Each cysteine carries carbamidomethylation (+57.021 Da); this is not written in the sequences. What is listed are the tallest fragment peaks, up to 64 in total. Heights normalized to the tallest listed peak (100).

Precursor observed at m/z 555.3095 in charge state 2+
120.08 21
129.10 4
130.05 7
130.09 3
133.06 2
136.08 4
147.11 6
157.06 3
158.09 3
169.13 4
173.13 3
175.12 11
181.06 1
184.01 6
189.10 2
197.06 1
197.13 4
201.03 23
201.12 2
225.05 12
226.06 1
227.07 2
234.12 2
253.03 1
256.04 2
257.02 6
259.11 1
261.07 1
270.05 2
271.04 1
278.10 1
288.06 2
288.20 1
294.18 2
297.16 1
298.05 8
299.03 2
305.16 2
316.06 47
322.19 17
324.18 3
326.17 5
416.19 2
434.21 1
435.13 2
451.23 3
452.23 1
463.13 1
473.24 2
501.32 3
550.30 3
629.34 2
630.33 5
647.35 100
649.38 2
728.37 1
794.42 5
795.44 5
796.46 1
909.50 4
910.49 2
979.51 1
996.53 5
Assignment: LSNFFNVIR
Estimated confidence: 99%
Chemical formula: C52H80N14O13 | Error: +1.4 ppm | Matched intensity: 15% | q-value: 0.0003 | Protein: NADH dehydrogenase [ubiquinone] 1 alpha subcomplex subunit 12 (101739119, A0A8R2AHP5) | Residues: 12-20 | Species: Bombyx mori | Neutral mass: 1108.604 Da | Order not fixed by the main ion series: N6-V7
Fragment assignments: 120.08 -> F immonium; 158.09 -> y1-NH3; 173.13 -> a2; 175.12 -> y1; 201.12 -> b2; 288.20 -> y2; 297.16 -> b3-H2O; 501.32 -> y4; 795.44 -> y6; 909.50 -> y7; 979.51 -> y8-NH3; 996.53 -> y8

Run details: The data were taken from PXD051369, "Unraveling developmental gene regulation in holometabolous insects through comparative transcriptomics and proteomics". Sample: Bombyx mori. The sample: material: whole animal; time: egg, freshly laid (white); stage: egg. Proteolysis: trypsin. Instrument used: Orbitrap Exploris 480. Fragmentation used: HCD.